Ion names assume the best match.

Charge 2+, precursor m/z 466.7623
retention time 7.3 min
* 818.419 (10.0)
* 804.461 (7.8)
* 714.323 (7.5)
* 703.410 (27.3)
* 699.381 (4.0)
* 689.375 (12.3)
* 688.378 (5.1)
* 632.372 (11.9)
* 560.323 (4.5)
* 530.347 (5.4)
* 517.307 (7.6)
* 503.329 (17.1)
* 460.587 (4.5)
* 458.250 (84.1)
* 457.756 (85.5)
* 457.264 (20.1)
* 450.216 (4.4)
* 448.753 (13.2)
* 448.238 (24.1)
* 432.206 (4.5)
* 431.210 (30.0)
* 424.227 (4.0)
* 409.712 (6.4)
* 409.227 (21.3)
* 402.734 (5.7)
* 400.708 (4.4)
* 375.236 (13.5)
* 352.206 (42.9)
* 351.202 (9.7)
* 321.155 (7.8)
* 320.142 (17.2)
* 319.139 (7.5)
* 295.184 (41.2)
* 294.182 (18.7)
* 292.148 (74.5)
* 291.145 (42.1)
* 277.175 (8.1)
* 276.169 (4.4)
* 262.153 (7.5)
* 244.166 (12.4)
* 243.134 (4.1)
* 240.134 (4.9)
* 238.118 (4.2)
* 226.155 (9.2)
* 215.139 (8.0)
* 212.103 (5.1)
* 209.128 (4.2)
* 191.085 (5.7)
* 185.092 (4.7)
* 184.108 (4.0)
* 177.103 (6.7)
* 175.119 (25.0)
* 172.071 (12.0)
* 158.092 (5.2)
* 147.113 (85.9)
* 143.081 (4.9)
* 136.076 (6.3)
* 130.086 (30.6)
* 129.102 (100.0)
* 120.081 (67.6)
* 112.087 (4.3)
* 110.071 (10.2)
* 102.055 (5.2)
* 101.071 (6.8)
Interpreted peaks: parent-H2O++ 457.756; parent-NH3++ 458.250; y_6++ 352.206; y_6+ 703.410; y_1+ 175.119; y_4+ 503.329; y_3+ 375.236; y_5+ 632.372; y_7+ 804.461; y_2+ 262.153; a_1+ 101.071; y_7++ 402.734; y_1-NH3+ 158.092; imm E 102.055; b_2-H2O+ 212.103; imm R-NH3 112.087
Top hit: QTAEKLSR
Conf.: 0.99
Theoretical neutral mass: 931.5087 Da
Precursor error: +1.4 ppm
Intensity explained: 30%
Cleavages seen: 7 of 7
Neutral mass: 931.510 Da
Residues the ladder does not order: none

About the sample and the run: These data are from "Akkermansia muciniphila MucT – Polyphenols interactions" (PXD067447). Derived from Akkermansia muciniphila ATCC BAA-835. enzyme=trypsin. The spectra come from Orbitrap Exploris 480, and fragmentation was by HCD.